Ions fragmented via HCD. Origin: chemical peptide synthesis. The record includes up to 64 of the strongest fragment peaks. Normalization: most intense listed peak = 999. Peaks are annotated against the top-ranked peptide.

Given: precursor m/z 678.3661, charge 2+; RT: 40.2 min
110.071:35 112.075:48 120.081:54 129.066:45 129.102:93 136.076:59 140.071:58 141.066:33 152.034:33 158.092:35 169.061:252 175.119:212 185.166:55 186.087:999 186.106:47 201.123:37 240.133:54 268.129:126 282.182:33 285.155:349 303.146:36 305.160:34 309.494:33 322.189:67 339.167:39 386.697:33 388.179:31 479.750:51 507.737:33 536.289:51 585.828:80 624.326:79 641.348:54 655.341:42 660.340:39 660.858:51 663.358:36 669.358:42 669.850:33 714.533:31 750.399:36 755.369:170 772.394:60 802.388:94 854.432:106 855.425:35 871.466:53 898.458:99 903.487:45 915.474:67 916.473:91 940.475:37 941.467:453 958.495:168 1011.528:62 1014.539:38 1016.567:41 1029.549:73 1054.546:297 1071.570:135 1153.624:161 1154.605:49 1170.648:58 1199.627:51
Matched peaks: 175.119 (y1+), 322.189 (y2+), 641.348 (y4+), 772.394 (y5+), 386.697 (y5++), 871.466 (y6+), 958.495 (y7+), 479.750 (y7++), 1071.570 (y8+), 536.289 (y8++), 1170.648 (y9+), 585.828 (y9++), 186.087 (b2+), 285.155 (b3+), 305.160 (y2-NH3+), 624.326 (y4-NH3+), 755.369 (y5-NH3+), 854.432 (y6-NH3+), 940.475 (y7-H2O+), 941.467 (y7-NH3+), 1054.546 (y8-NH3+), 1153.624 (y9-NH3+), 169.061 (b2-NH3+), 268.129 (b3-NH3+), 158.092 (a2+), 669.358 (prec-H2O++), 669.850 (prec-NH3++), 201.123 (int(LS)), 120.081 (imm(F)), 136.076 (imm(Y))
First choice: GQVLSVMYRFR (0.99)
Modified residues: none; Mass error: -0.2 ppm; Explained intensity: 72%; Backbone bonds with an ion: 8 of 10; Measured neutral mass: 1354.718 Da